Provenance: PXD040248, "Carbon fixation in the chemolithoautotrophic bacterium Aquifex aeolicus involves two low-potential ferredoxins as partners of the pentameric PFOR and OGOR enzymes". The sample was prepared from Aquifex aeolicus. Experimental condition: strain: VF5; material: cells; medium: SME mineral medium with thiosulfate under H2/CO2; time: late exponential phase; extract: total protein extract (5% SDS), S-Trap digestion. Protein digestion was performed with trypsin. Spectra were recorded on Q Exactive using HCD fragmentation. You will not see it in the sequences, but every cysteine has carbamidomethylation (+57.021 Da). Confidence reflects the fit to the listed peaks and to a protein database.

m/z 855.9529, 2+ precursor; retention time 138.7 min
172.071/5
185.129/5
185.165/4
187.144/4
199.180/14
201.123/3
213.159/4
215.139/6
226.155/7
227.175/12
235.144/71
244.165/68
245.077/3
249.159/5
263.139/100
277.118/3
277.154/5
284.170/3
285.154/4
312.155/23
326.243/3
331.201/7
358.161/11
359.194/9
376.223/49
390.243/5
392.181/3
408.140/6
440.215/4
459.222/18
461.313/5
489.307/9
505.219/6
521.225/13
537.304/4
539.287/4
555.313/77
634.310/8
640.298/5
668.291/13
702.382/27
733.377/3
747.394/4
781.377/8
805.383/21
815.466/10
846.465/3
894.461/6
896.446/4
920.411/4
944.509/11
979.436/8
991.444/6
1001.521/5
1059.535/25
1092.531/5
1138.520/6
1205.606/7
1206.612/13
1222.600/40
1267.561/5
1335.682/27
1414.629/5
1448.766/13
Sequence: YVILYDELFPVDPK
How sure: 0.99
Modified residues: none
Formula: C84H123N15O23
Monoisotopic mass: 1709.8916 Da
Explained intensity: 78%
Bonds covered: 10 of 13
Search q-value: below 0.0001
Protein match: Uncharacterized protein aq_1873 (aq_1873, O67720)
Neutral mass: 1709.891 Da
Residues whose order the peaks leave open: Y1-V2, P10-V11, P13-K14
Labelled peaks: b2 = 263.139, y5 = 555.313, a2 = 235.144, y2 = 244.165, b3 = 376.223, y10 = 1222.600, y6 = 702.382, y11 = 1335.682, y9 = 1059.535, PVD internal = 312.155, FPVD internal = 459.222, IL-CO internal = 199.180, LYDE internal = 521.225, y12 = 1448.766, IL internal = 227.175, y8 = 944.509, DEL internal = 358.161, y7 = 815.466, y3 = 359.194, b4 = 489.307, y2-H2O = 226.155, YDE internal = 408.140, a4 = 461.313, LY internal = 277.154, LY-CO internal = 249.159, VI internal = 213.159, VI-CO internal = 185.165, b7 = 896.446, y5-H2O = 537.304, VIL internal = 326.243, LYD internal = 392.181, DE internal = 245.077